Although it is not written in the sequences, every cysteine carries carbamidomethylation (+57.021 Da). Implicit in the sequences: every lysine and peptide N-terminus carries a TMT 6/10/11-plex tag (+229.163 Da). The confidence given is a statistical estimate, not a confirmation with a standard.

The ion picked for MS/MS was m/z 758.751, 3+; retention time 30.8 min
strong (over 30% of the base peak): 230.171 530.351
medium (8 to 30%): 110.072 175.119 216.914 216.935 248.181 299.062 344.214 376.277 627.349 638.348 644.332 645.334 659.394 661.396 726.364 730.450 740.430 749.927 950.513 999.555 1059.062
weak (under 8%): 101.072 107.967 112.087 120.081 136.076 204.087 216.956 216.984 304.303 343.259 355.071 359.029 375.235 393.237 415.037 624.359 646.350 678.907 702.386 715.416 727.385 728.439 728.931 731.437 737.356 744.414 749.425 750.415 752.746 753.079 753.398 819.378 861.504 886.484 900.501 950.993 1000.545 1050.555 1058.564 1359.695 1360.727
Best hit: YCHEVKPGEIVEISR (very high, 99%)
Molecular formula: C95[13C]8H166N24[15N]2O29S | Intensity explained: 25% | Protein's organism: Rattus norvegicus | Order not shown by the fragments: H3-E4, P7-E12, I13-S14
Ions assigned: cleaved tag = 230.17 | y1 = 175.12 | b6^2+ = 638.35 | y9 = 999.56 | imm(H) = 110.07 | b12^2+ = 950.51 | p-NH3^3+ = 753.08 | imm(Y) = 136.08 | y11^2+ = 728.44 | b14^2+ = 1050.56 | y10^2+ = 678.91 | p-H2O^3+ = 752.75 | b1 = 393.24 | b4 = 819.38 | y13^2+ = 861.50 | imm(R-NH3) = 112.09 | y3 = 375.24

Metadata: The sample was obtained from Rattus norvegicus. Conditions of this sample: material: adenohypophysis; multiplexed conditions: negative control and GnRH (gonadorelin) treated. The peptides result from digestion with trypsin. Instrument: Q Exactive HF, HCD.